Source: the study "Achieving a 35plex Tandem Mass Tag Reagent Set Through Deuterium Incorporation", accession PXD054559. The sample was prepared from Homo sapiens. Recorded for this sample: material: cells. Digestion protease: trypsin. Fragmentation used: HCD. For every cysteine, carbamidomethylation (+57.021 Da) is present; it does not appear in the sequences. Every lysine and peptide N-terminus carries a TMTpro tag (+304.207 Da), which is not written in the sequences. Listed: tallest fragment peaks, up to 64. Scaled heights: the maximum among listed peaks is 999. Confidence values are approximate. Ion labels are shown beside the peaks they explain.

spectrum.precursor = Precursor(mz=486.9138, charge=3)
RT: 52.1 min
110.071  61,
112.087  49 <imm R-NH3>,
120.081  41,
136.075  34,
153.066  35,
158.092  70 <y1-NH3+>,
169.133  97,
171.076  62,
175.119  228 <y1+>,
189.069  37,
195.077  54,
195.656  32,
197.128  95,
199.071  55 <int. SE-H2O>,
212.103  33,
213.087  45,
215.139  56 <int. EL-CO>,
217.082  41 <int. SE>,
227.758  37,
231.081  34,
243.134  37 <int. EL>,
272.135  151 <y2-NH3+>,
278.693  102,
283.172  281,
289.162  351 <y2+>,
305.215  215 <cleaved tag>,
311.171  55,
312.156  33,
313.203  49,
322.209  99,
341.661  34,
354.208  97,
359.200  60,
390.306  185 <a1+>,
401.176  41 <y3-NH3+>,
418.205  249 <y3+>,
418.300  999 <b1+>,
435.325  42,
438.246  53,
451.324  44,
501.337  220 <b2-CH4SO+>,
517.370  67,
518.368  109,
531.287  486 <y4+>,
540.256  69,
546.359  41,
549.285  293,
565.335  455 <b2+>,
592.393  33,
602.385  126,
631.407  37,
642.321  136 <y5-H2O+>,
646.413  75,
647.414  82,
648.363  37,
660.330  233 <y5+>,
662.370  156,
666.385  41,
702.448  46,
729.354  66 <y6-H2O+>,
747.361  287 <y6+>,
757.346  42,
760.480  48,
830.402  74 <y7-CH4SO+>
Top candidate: LM[Oxidation]M[Oxidation]SELENR
Confidence in the match: 0.99
Other candidates: none close
Mods: oxidation on M2 and oxidation on M3
Chemical formula: C53[13C]7H104N14[15N]2O21S2
Theoretical neutral mass: 1457.7179 Da
Precursor mass error: +1.1 ppm
Matched intensity: 61%
Protein's organism: Homo sapiens
Measured neutral mass: 1457.720 Da